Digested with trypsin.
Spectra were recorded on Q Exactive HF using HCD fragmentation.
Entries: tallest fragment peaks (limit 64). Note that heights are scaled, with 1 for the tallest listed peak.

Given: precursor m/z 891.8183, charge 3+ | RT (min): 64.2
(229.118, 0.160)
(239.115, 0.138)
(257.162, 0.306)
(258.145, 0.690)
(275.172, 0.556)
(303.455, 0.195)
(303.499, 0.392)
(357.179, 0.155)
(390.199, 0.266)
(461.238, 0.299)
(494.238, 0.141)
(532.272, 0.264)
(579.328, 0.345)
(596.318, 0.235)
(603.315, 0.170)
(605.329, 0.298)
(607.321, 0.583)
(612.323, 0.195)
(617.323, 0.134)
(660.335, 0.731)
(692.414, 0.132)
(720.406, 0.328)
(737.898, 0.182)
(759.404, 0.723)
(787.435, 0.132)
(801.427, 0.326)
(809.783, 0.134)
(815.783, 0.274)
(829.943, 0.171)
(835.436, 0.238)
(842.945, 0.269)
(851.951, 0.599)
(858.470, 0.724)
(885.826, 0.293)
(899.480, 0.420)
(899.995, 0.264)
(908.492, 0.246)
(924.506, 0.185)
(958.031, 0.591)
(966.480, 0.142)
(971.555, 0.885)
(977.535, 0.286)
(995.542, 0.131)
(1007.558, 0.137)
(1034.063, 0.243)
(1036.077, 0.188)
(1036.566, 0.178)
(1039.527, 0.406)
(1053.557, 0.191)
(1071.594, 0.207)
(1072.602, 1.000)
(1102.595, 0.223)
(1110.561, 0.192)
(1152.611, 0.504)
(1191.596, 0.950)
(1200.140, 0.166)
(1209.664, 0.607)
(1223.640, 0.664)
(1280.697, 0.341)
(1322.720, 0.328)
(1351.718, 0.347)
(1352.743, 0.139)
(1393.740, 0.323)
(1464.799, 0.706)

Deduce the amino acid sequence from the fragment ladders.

The precursor m/z of 891.8183 at charge 3+ translates to a neutral mass of 2672.433 Da.

y series read C-terminus first; origin at water plus a proton (19.018):
y2 275.172: +256.154 = possibly K + Q (order not shown)
y3 390.199: +115.027 = D
y4 461.238: +71.039 = A
y5 532.272: +71.034 = A
y6 603.315: +71.043 = A
y7 660.335: +57.020 = G
y8 759.404: +99.069 = V
y9 858.470: +99.066 = V
y10 971.555: +113.085 = L/I
y11 1072.602: +101.047 = T
y12 1209.664: +137.062 = H
y13 1280.697: +71.033 = A
y14 1351.718: +71.021 = A
Taking the last y ion from MH+ leaves 1321.72 = residues not identified by this step

For the b series, read from the N-terminus and start from a proton (1.007):
b2 229.118: +228.111 = possibly D + L/I, or E + V, or M + P (order not shown)
b? 607.321: +378.203 = residues not identified by this step
b? 720.406: +113.085 = L/I
b? 835.436: +115.030 = D
b? 1039.527: +204.091 = possibly F + G (order not shown)
b? 1152.611: +113.084 = L/I
b? 1223.640: +71.029 = A
b? 1322.720: +99.080 = V
b? 1393.740: +71.020 = A

These steps get as far as <228.111><378.203>LD<204.091>LAVAAHTLVVGAAAD<256.154>, leaving the gaps open. Read L as L or I.

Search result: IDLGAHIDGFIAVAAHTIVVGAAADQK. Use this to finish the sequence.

228.111: ID, 228.111 by calculation
378.203: LGAH, 378.202 by calculation
204.091: GF, 204.090 by calculation
256.154: QK, 256.154 by calculation
Total: 2672.429 Da calculated, 2672.433 Da from the precursor.

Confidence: 99%
Peak identities: 229.118 -> b2; 239.115 -> internal HT; 257.162 -> y2-H2O; 258.145 -> y2-NH3; 275.172 -> y2; 357.179 -> internal DLGA; 390.199 -> y3; 461.238 -> y4; 532.272 -> y5; 579.328 -> a6; 596.318 -> y12-H2O 2+; 603.315 -> y6; 605.329 -> y12 2+; 607.321 -> b6; 612.323 -> b12 2+; 660.335 -> y7; 692.414 -> a7; 720.406 -> b7; 759.404 -> y8; 801.427 -> b16 2+; 815.783 -> y25 3+; 835.436 -> b8; 842.945 -> b17-H2O 2+; 851.951 -> b17 2+; 858.470 -> y9; 885.826 -> precursor-H2O 3+; 899.480 -> b18-H2O 2+; 908.492 -> b18 2+; 958.031 -> b19 2+; 971.555 -> y10; 977.535 -> y20 2+; 1007.558 -> b20 2+; 1034.063 -> y21 2+; 1036.077 -> b21 2+; 1039.527 -> b10; 1071.594 -> b22 2+; 1072.602 -> y11; 1102.595 -> y22 2+; 1152.611 -> b11; 1200.140 -> b25 2+; 1209.664 -> y12; 1223.640 -> b12; 1280.697 -> y13; 1322.720 -> b13; 1351.718 -> y14; 1393.740 -> b14; 1464.799 -> b15